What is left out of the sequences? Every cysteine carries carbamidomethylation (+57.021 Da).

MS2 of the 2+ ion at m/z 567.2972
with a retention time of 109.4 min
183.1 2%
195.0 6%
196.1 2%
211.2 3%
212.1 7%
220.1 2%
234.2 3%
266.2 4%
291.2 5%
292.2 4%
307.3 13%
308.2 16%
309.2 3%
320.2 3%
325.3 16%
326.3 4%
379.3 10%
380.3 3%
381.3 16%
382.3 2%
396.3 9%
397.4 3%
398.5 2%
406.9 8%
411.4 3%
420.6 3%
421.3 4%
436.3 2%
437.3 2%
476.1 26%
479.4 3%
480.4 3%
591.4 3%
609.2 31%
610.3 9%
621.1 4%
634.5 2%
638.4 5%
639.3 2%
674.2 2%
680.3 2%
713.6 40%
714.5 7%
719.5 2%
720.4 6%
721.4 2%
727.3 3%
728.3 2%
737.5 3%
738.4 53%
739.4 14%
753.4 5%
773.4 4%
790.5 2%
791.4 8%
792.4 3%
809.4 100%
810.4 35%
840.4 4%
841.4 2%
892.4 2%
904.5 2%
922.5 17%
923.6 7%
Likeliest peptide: NPLAELDFSK [0.99]
Mods: none
Precursor mass error: +3.0 ppm
Explained intensity: 69%
Bond coverage: 7 of 9
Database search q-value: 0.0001
Measured neutral mass: 1132.580 Da
Peaks accounted for: 195.0: b2-NH3 | 212.1: b2 | 234.2: y2 | 307.3: b3-H2O | 308.2: b3-NH3 | 325.3: b3 | 379.3: b4-NH3 | 380.3: b4-NH3+i | 381.3: y3 | 382.3: y3+i | 396.3: b4 | 397.4: b4+i | 591.4: y5-H2O | 609.2: y5 | 610.3: y5+i | 638.4: b6 | 639.3: b6+i | 720.4: y6-H2O | 738.4: y6 | 739.4: y6+i | 753.4: b7 | 791.4: y7-H2O | 809.4: y7 | 810.4: y7+i | 904.5: y8-H2O | 922.5: y8 | 923.6: y8+i

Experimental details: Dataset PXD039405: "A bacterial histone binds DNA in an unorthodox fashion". The peptides result from digestion with trypsin. Fragmentation used: CID. MS2 resolution: low (0.5 m/z tolerance).